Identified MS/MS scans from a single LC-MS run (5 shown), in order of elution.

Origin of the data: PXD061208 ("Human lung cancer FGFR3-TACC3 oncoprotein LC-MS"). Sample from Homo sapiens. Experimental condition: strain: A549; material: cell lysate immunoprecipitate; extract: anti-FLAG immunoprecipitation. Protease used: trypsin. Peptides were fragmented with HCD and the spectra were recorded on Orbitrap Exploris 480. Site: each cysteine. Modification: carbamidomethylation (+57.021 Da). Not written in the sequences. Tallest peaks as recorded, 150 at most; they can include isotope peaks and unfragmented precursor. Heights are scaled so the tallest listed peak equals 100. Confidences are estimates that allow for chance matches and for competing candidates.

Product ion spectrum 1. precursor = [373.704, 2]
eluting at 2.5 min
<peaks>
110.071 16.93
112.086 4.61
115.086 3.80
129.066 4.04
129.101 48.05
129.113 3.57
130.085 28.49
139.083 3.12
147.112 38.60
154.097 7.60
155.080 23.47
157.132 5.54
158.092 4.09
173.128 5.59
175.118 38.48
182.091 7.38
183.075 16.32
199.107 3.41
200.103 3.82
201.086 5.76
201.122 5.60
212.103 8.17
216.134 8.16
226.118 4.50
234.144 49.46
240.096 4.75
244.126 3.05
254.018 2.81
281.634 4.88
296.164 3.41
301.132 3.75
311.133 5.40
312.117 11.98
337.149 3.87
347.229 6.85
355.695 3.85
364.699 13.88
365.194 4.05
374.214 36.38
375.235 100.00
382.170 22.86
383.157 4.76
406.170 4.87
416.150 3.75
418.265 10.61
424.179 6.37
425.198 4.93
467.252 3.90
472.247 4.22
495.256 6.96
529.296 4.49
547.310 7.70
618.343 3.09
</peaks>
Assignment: QAEAISK, high, 99%
Mods: none
Formula: C31H55N9O12
Species: Homo sapiens
Order taken from the database: none
Fragment assignments:
- 147.112: y1 +K
- 234.144: y2 +S
- 347.229: y3 +I
- 418.265: y4 +A
- 547.310: y5 +E
- 618.343: y6 +A
- 200.103: b2 +QA
- 129.101: y1-H2O
- 130.085: y1-NH3
- 216.134: y2-H2O
- 201.122: y4-NH3(2+)
- 529.296: y5-H2O
- 182.091: b2-H2O
- 183.075: b2-NH3
- 311.133: b3-H2O
- 312.117: b3-NH3
- 382.170: b4-H2O
- 383.157: b4-NH3
- 495.256: b5-H2O
- 364.699: parent-H2O(2+)
- 365.194: parent-NH3(2+)
- 201.086: internal AE

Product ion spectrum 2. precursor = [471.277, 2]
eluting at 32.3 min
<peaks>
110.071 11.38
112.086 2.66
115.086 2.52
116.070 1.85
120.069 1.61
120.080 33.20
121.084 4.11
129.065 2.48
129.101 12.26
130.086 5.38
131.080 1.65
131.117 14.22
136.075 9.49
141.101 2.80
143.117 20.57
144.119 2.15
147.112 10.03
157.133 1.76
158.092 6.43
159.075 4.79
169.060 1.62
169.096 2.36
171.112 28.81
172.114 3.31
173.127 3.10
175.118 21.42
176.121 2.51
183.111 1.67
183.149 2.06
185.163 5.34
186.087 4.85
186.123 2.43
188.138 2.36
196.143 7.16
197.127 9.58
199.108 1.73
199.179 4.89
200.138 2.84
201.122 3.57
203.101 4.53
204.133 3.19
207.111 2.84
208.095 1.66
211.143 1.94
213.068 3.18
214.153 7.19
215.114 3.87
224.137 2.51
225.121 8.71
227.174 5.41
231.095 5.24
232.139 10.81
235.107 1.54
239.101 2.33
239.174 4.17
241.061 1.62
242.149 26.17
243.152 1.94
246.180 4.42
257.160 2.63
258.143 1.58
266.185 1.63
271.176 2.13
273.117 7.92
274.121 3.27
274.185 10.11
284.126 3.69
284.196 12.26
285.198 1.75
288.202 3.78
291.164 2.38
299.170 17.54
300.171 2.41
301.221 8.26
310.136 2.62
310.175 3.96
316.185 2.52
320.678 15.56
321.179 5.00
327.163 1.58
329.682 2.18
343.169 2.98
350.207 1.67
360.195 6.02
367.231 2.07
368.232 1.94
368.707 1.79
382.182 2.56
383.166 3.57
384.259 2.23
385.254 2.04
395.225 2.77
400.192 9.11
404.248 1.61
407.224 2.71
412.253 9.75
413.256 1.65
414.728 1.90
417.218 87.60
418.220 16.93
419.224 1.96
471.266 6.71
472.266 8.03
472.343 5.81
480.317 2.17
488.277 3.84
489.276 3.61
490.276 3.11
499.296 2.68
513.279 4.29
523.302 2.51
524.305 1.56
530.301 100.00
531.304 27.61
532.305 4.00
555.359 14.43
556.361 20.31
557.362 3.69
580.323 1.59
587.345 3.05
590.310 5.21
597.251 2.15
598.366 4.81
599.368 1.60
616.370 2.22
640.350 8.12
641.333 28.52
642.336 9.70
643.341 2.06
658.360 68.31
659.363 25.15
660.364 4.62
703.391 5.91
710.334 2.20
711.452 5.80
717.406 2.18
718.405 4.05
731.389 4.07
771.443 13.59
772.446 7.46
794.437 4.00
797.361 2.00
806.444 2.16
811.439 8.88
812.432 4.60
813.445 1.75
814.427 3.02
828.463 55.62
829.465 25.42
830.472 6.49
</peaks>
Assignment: LGLQLGQGR, high, 99%
Mods: none
Formula: C40H72N14O12
Species: Homo sapiens
Order taken from the database: none
Fragment assignments:
- 175.118: y1 +R
- 232.139: y2 +G
- 360.195: y3 +Q
- 417.218: y4 +G
- 530.301: y5 +L
- 658.360: y6 +Q
- 329.682: y6(2+)
- 771.443: y7 +L
- 828.463: y8 +G
- 171.112: b2 +LG
- 284.196: b3 +L
- 412.253: b4 +Q
- 158.092: y1-NH3
- 215.114: y2-NH3
- 343.169: y3-NH3
- 400.192: y4-NH3
- 513.279: y5-NH3
- 641.333: y6-NH3
- 811.439: y8-NH3
- 266.185: b3-H2O
- 395.225: b4-NH3
- 143.117: a2
- 384.259: a4
- 186.087: internal GQ
- 214.153: internal LQ-CO
- 242.149: internal LQ
- 299.170: internal GLQ
- 112.086: imm R-NH3
- 144.119: a2 M+1
- 172.114: b2 M+1
- 176.121: y1 M+1
- 243.152: internal LQ M+1
- 285.198: b3 M+1
- 300.171: internal GLQ M+1
- 413.256: b4 M+1
- 418.220: y4 M+1
- 419.224: y4 M+2
- 531.304: y5 M+1
- 532.305: y5 M+2
- 642.336: y6-NH3 M+1
- 643.341: y6-NH3 M+2
- 659.363: y6 M+1
- 660.364: y6 M+2
- 772.446: y7 M+1
- 829.465: y8 M+1
- 830.472: y8 M+2

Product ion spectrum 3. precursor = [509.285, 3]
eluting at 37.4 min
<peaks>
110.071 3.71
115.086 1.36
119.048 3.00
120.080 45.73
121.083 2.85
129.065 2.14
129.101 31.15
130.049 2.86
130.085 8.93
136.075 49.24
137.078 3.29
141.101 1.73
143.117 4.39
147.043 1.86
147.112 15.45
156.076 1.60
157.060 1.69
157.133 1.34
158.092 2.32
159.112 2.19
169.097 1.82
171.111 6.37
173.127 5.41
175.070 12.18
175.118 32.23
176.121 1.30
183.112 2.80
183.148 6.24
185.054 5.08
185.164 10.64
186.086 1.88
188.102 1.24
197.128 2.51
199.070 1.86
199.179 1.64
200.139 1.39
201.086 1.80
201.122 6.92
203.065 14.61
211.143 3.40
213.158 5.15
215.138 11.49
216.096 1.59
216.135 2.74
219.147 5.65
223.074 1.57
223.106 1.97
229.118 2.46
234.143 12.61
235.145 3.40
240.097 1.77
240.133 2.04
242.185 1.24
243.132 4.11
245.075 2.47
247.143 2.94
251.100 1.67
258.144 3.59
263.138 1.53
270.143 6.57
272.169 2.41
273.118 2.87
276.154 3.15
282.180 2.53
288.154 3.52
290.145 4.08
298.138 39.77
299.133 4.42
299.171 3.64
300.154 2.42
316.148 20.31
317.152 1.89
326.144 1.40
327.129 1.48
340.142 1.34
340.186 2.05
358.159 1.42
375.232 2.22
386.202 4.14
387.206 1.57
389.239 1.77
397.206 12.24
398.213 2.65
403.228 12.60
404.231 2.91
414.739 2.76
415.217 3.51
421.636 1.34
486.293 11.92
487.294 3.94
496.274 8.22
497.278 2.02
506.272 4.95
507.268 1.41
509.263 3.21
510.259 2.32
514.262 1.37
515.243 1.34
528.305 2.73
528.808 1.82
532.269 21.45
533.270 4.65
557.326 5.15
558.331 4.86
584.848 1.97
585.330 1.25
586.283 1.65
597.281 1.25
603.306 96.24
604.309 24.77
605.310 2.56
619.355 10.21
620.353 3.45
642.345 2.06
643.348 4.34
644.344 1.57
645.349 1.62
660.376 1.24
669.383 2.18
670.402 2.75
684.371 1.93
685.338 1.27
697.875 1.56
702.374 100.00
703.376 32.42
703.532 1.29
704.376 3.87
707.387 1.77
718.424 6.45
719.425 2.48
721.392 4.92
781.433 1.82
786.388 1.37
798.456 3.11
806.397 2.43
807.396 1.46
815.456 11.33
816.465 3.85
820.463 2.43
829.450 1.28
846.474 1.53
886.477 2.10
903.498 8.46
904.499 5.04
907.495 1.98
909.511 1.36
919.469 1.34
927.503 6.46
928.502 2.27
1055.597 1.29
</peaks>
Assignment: LEDLKEQLAPLEK, fairly high, 90%
Mods: none
Formula: C68H116N16O23
Species: Homo sapiens
Order taken from the database: L1-E2, E6-Q7
Fragment assignments:
- 147.112: y1 +K
- 276.154: y2 +E
- 389.239: y3 +L
- 486.293: y4 +P
- 557.326: y5 +A
- 670.402: y6 +L
- 927.503: y8 +EQ
- 1055.597: y9 +K
- 528.305: y9(2+)
- 584.848: y10(2+) +L
- 243.132: b2 +LE
- 358.159: b3 +D
- 129.101: y1-H2O
- 130.085: y1-NH3
- 258.144: y2-H2O
- 781.433: y7-NH3
- 909.511: y8-H2O
- 697.875: y12-H2O(2+)
- 215.138: a2
- 487.294: y4 M+1
- 528.808: y9(2+) M+1
- 928.502: y8 M+1

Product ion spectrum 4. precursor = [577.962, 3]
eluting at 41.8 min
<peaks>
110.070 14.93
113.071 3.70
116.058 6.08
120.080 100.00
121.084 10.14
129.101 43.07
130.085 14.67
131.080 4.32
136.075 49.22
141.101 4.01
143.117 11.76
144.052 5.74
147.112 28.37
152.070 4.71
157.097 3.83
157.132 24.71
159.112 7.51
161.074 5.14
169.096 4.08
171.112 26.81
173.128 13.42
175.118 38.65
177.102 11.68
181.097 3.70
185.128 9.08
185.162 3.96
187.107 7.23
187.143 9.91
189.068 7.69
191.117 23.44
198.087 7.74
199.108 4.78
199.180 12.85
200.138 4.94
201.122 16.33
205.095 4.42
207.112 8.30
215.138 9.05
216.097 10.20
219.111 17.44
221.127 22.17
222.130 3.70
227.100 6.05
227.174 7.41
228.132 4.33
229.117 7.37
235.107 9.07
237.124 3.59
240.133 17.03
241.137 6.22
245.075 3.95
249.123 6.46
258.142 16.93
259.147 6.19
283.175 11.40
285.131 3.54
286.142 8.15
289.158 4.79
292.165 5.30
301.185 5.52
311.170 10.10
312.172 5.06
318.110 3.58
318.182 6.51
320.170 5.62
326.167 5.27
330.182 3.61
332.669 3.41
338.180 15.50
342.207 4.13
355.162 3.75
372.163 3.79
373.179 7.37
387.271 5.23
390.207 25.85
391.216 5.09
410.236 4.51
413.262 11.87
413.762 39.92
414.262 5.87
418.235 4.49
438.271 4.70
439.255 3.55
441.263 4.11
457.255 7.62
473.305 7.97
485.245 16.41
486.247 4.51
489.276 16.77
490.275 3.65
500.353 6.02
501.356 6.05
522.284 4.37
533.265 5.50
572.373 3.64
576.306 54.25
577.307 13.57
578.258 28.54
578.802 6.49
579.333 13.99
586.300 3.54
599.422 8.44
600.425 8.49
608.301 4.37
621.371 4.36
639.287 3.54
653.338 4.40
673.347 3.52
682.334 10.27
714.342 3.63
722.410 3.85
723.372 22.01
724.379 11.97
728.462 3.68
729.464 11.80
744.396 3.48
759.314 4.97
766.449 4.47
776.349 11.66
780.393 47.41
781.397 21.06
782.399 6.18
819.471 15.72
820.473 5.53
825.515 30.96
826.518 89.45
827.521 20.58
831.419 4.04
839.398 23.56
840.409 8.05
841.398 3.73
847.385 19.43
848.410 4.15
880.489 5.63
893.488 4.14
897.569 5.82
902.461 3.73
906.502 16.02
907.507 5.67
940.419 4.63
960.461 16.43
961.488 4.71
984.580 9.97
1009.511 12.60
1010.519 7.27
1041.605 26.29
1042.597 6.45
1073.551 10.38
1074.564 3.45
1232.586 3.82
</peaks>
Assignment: ISHFPAADLGFSVSQR, high, 99%
Mods: none
Formula: C78H118N22O23
Species: Homo sapiens
Order taken from the database: I1-S2, P5-A6, A7-D8, S14-Q15
Fragment assignments:
- 175.118: y1 +R
- 390.207: y3 +SQ
- 489.276: y4 +V
- 576.306: y5 +S
- 723.372: y6 +F
- 780.393: y7 +G
- 893.488: y8 +L
- 201.122: b2 +IS
- 338.180: b3 +H
- 485.245: b4 +F
- 653.338: b6 +PA
- 839.398: b8 +AD
- 1009.511: b10 +LG
- 373.179: y3-NH3
- 320.170: b3-H2O
- 173.128: a2
- 457.255: a4
- 240.133: internal PAA
- 318.182: internal LGF
- 372.163: internal SHF
- 110.070: imm H
- 120.080: imm F
- 121.084: imm F M+1
- 241.137: internal PAA M+1
- 486.247: b4 M+1
- 490.275: y4 M+1
- 577.307: y5 M+1
- 724.379: y6 M+1
- 781.397: y7 M+1
- 782.399: y7 M+2
- 840.409: b8 M+1
- 1010.519: b10 M+1
Likely also present: LGSAPEVLLVR (2+, m/z 577.35): b2 171.112, b3 258.142, y3 387.271, y4 500.353, y5 599.422, y6 728.462, y7 825.515

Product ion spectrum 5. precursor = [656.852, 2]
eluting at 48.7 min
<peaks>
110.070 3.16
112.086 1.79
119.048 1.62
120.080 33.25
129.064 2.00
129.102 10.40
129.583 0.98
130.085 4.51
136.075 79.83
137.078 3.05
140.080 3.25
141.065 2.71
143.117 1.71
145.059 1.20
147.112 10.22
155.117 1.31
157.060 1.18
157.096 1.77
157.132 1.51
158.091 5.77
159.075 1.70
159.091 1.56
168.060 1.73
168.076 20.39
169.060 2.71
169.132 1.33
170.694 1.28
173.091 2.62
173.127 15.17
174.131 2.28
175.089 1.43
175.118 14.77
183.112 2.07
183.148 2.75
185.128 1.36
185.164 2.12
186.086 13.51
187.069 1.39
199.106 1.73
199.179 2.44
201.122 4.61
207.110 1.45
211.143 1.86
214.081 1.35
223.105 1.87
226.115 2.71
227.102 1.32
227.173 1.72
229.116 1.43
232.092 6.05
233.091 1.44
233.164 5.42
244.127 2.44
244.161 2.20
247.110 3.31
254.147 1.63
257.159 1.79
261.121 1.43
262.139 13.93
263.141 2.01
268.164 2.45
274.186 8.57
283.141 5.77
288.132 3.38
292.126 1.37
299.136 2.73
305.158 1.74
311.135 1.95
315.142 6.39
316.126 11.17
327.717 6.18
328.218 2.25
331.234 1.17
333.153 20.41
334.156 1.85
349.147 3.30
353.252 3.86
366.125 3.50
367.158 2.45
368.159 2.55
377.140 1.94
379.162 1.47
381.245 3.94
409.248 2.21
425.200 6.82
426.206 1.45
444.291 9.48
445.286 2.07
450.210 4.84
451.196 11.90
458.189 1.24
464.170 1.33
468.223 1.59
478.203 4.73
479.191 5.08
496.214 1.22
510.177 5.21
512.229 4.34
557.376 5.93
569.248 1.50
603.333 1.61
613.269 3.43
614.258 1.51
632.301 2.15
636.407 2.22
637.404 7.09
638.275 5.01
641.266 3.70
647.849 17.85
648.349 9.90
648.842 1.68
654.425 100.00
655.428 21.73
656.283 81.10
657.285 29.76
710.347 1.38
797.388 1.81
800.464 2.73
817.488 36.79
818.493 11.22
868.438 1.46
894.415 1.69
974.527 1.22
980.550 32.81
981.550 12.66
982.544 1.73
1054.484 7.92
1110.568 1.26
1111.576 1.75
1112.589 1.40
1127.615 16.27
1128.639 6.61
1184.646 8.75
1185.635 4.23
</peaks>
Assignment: QGFYYPLGIVR, high, 99%
Mods: none
Formula: C64H93N15O15
Species: Homo sapiens
Order taken from the database: G8-I9
Fragment assignments:
- 175.118: y1 +R
- 274.186: y2 +V
- 444.291: y4 +GI
- 557.376: y5 +L
- 654.425: y6 +P
- 327.717: y6(2+)
- 817.488: y7 +Y
- 409.248: y7(2+)
- 980.550: y8 +Y
- 1127.615: y9 +F
- 1184.646: y10 +G
- 186.086: b2 +QG
- 333.153: b3 +F
- 496.214: b4 +Y
- 257.159: y2-NH3
- 637.404: y6-NH3
- 800.464: y7-NH3
- 168.076: b2-H2O
- 169.060: b2-NH3
- 315.142: b3-H2O
- 316.126: b3-NH3
- 478.203: b4-H2O
- 479.191: b4-NH3
- 641.266: b5-H2O
- 158.091: a2
- 305.158: a3
- 468.223: a4
- 647.849: parent-H2O(2+)
- 183.148: internal PL-CO
- 211.143: internal PL
- 261.121: internal YP
- 268.164: internal PLG
- 283.141: internal FY-CO
- 311.135: internal FY
- 368.159: internal GFY
- 381.245: internal PLGI
- 112.086: imm R-NH3
- 120.080: imm F
- 136.075: imm Y
- 137.078: imm Y M+1
- 328.218: y6(2+) M+1
- 334.156: b3 M+1
- 648.349: parent-H2O(2+) M+1
- 655.428: y6 M+1
- 818.493: y7 M+1
- 981.550: y8 M+1